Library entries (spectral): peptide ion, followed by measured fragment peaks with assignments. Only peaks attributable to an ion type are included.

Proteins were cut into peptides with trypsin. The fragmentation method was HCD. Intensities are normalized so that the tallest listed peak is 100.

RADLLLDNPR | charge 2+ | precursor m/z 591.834
112.087 5 imm R-NH3
157.108 7 y1-H2O
175.119 28 y1
228.145 4 b2
255.145 25 y2-NH3
272.171 16 y2
326.145 5 b3-NH3
343.172 40 b3
369.188 12 y3-NH3
386.214 93 y3
456.257 6 b4
569.338 8 b5
582.827 6 parent-H2O^2+
583.319 61 parent-NH3^2+
614.326 7 y5
682.425 6 b6
727.412 5 y6
780.425 11 b7-NH3
797.450 100 b7
840.493 47 y7
894.466 4 b8-NH3
911.494 26 b8
955.521 14 y8
1008.548 7 b9
1026.556 16 y9
Confidence: firm

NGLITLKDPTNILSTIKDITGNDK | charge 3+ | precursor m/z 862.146
172.071 27 b2
244.129 10 y2-H2O
257.161 17 a3
285.155 100 b3
398.239 20 b4
433.204 13 y4
458.262 10 int TLKD
481.277 17 b5-H2O
534.250 20 y5
575.316 10 b11-H2O^2+
596.314 14 y11^2+
640.862 22 b12^2+
647.336 16 y6
652.856 17 y12^2+
762.362 29 y7
767.427 12 y21^3+
855.493 21 b8
856.137 10 parent-H2O^3+
856.474 25 parent-NH3^3+
865.470 47 y16^2+
890.457 43 y8
922.983 28 y17^2+
978.508 42 y18-NH3^2+
987.030 50 y18^2+
1003.541 28 y9
1043.571 17 y19^2+
1044.074 26 y19^2+ isotope
1094.096 54 y20^2+
1104.585 32 y10
1150.635 34 y21^2+
1167.635 26 b11
1191.619 69 y11
1304.703 34 y12
1729.929 16 y16
Confidence: firm

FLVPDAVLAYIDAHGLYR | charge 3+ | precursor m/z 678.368
171.113 2 int AV
175.119 4 y1
185.092 2 int PD-CO
185.165 2 int LV-CO
187.071 2 int DA
201.123 5 int ID-CO
213.087 18 int PD
213.159 3 int LV
229.118 4 int ID
233.165 88 a2
261.160 100 b2
277.154 2 int YI
284.124 46 int PDA
284.197 5 int AVL
286.140 5 int DAV
312.156 2 int VPD
323.177 2 y5^2+
338.181 3 y2
348.191 4 int LAY
355.233 3 int AVLA
358.695 3 y6^2+
360.228 6 b3
383.192 36 int VPDA
399.225 2 int DAVL
416.207 2 y7^2+
451.267 2 y3
472.752 3 y8^2+
496.276 16 int PDAVL
508.287 12 y4
554.284 5 y9^2+
558.625 8 y15^3+
558.961 11 y15^3+ isotope
567.313 18 int PDAVLA
589.801 7 y10^2+
645.346 11 y5
646.344 14 y11^2+
695.878 5 y12^2+
716.383 24 y6
731.392 6 y13^2+
788.910 5 y14^2+
828.429 3 y15-H2O^2+
831.410 35 y7
837.436 34 y15^2+
886.971 6 y16^2+
887.472 7 y16^2+ isotope
944.494 31 y8
1090.539 2 y9-NH3
1107.557 60 y9
1161.566 2 y10-NH3
1178.594 68 y10
1291.677 50 y11
1390.747 7 y12
1391.750 8 y12 isotope
1461.780 4 y13
1576.803 2 y14
1577.810 4 y14 isotope
Confidence: firm